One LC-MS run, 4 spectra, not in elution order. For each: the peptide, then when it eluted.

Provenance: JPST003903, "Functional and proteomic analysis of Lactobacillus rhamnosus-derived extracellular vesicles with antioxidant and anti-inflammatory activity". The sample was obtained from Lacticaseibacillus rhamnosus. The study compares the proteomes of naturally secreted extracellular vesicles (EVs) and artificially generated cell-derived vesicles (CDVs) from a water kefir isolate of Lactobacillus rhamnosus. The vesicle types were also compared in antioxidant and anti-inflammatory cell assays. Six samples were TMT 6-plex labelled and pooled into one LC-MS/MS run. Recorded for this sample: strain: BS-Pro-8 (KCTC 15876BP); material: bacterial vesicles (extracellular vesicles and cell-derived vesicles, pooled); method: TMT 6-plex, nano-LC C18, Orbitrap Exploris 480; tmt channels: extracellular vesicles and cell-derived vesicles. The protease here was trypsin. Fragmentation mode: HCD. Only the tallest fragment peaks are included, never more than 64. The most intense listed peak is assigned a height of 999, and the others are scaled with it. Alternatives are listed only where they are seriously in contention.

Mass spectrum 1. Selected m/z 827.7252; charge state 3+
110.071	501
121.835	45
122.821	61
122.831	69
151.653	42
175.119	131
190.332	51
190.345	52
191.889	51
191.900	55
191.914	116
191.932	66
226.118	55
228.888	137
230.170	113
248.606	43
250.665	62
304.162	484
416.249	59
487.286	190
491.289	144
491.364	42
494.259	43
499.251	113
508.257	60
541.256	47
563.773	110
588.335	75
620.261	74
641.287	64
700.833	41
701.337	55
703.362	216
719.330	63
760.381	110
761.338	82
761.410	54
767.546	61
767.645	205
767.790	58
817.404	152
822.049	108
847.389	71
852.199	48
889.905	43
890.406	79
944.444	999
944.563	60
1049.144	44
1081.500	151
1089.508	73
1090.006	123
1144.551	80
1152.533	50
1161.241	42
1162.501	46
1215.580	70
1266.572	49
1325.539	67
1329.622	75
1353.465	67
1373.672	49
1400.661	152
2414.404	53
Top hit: (+229.16)-WATN(+0.98)GGPTEANAHPQVSNDER
Estimated probability: 99%
Identified fragments: 110.07 = immonium H | 175.12 = y1 | 226.12 = PQ internal | 230.17 = tag ion | 304.16 = y2 | 416.25 = b1 | 487.29 = b2 | 541.26 = y9^2 | 588.34 = b3 | 620.26 = y5 | 641.29 = PQVSND internal | 703.36 = b4 | 719.33 = y6 | 760.38 = b5 | 817.40 = b6 | 822.05 = precursor-NH3^3 | 847.39 = y7 | 889.91 = y17^2 | 890.41 = y17^2 iso1 | 944.44 = y8 | 1081.50 = y9 | 1089.51 = b19^2 | 1090.01 = b19^2 iso1 | 1144.55 = b9 | 1152.53 = y10 | 1215.58 = b10 | 1266.57 = y11 | 1329.62 = b11 | 1400.66 = b12
Retention time: 60.0 min

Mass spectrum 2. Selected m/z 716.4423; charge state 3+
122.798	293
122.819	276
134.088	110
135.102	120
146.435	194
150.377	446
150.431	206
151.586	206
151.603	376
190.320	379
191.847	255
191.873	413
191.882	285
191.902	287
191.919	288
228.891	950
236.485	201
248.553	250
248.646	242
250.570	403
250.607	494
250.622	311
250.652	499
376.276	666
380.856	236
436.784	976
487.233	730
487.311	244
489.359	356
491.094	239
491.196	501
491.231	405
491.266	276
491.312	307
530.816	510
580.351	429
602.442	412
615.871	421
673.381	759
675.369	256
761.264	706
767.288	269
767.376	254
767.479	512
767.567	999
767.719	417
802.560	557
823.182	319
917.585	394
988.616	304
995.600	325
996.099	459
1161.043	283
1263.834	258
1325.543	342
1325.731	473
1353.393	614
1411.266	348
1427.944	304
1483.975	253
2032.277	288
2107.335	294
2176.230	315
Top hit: (+229.16)-K(+229.16)GIDMGVAN(+0.98)SILIK(+229.16)
Estimated probability: 99%
Identified fragments: 376.28 = y1 | 436.78 = b4^2 | 489.36 = y2 | 530.82 = b6^2 | 580.35 = b7^2 | 602.44 = y3 | 615.87 = b8^2 | 673.38 = b9^2 | 802.56 = y5 | 917.59 = y6 | 988.62 = y7
Retention time: 131.5 min

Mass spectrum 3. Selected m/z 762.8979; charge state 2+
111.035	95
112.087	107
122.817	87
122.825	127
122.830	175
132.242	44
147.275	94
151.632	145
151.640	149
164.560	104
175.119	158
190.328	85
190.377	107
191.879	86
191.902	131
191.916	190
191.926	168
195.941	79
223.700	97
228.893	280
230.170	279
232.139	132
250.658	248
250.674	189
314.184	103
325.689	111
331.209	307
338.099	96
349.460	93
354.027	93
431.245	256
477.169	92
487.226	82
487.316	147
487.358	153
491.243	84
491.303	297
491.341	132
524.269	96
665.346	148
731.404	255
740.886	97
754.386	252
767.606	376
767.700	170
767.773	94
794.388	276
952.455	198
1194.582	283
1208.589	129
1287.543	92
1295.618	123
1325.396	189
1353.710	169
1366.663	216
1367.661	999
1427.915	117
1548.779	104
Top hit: (+229.16)-SNYAEGTLEVGR
Estimated probability: 99%
Identified fragments: 112.09 = immonium R-NH3 | 175.12 = y1 | 230.17 = tag ion | 232.14 = y2 | 314.18 = y3-NH3 | 331.21 = y3 | 431.25 = b2 | 665.35 = b4 | 731.40 = y7 | 754.39 = precursor-NH3^2 | 794.39 = b5 | 952.46 = b7 | 1194.58 = b9 | 1208.59 = y11
Retention time: 68.1 min

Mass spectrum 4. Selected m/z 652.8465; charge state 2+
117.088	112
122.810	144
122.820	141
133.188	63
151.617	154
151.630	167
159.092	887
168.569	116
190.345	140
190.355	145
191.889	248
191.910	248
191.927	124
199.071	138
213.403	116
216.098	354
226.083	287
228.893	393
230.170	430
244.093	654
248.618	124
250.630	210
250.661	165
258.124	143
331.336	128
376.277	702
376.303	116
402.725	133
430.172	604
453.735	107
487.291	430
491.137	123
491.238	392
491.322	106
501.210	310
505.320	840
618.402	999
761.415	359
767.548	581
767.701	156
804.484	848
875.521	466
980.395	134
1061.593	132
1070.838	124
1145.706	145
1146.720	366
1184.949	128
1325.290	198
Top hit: NEWAWLEK(+229.16)
Estimated probability: 99%
Identified fragments: 159.09 = immonium W | 216.10 = a2 | 226.08 = b2-H2O | 230.17 = tag ion | 244.09 = b2 | 258.12 = WA internal | 376.28 = y1 | 430.17 = b3 | 501.21 = b4 | 505.32 = y2 | 618.40 = y3 | 804.48 = y4 | 875.52 = y5 | 1061.59 = y6
Retention time: 117.9 min